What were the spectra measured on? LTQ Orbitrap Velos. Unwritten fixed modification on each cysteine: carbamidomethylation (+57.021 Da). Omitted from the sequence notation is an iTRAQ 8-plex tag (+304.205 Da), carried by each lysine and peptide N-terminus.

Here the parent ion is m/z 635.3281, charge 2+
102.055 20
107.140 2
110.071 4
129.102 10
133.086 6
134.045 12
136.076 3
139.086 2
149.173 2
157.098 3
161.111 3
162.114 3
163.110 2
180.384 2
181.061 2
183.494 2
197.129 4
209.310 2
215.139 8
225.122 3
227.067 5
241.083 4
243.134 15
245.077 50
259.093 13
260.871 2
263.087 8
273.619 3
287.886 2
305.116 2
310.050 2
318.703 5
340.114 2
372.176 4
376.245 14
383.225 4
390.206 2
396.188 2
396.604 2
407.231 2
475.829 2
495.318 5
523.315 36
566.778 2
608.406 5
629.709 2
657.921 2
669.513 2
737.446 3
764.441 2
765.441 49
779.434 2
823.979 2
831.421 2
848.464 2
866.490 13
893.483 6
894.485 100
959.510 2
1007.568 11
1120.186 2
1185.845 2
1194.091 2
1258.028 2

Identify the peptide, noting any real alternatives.
AFIEEIED (0.99)

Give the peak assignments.
y1 (134.045), y2 (263.087), b1 (376.245), b2 (523.315), b4 (765.441), b5 (894.485), b6 (1007.568), y2-H2O (245.077), a2 (495.318), a3 (608.406), a4 (737.446), a5 (866.490), internal IE-CO (215.139), internal IE-H2O (225.122), internal EE-H2O (241.083), internal IE (243.134), internal EE (259.093), internal IEE (372.176), internal FIE (390.206), imm E (102.055)

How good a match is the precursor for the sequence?
The error is -2.1 ppm, given a calculated m/z of 635.3294.